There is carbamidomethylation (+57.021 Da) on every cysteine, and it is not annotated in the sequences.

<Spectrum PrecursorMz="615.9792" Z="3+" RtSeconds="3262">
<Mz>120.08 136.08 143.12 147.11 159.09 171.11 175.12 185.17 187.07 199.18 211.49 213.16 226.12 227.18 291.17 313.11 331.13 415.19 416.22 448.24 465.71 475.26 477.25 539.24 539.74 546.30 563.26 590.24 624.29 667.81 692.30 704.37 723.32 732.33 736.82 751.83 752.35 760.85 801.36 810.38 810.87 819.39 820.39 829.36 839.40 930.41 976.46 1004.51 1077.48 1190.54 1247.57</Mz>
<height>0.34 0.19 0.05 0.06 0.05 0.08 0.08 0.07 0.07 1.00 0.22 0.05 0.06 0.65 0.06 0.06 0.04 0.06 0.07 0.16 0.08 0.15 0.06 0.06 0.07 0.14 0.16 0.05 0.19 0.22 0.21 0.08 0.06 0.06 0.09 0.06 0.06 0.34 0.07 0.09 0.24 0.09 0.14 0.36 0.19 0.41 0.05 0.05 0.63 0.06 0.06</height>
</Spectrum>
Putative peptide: LLVGESGIFTHEDCLR (99%)
Formula: C80H128N22O26S
Theoretical neutral mass: 1844.9091 Da
Share of listed intensity explained: 72%
Bond coverage: 12 of 15
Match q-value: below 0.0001
Species: Brucella abortus
Neutral mass: 1844.916 Da
Order not shown by the fragments: G7-I8, C14-L15
Fragment ions:
175.12: y1
448.24: y3
563.26: y4
692.30: y5
829.36: y6
415.19: y6^2
930.41: y7
465.71: y7^2
1077.48: y8
539.24: y8^2
624.29: y10^2
667.81: y11^2
732.33: y12^2
760.85: y13^2
810.38: y14^2
227.18: b2
723.32: y12-18^2
751.83: y13-18^2
801.36: y14-18^2
199.18: a2
143.12: GI-28 internal
171.11: GI internal
185.17: LV-28 internal
187.07: GE internal
213.16: LV internal
331.13: GESG internal
120.08: imm(F)
539.74: y8^2 13C

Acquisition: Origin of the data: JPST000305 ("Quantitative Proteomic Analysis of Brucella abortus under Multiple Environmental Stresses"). The material is from Brucella abortus. Sample details: strain: 104-M; material: cells. enzyme=trypsin. Instrument for these spectra: Q Exactive.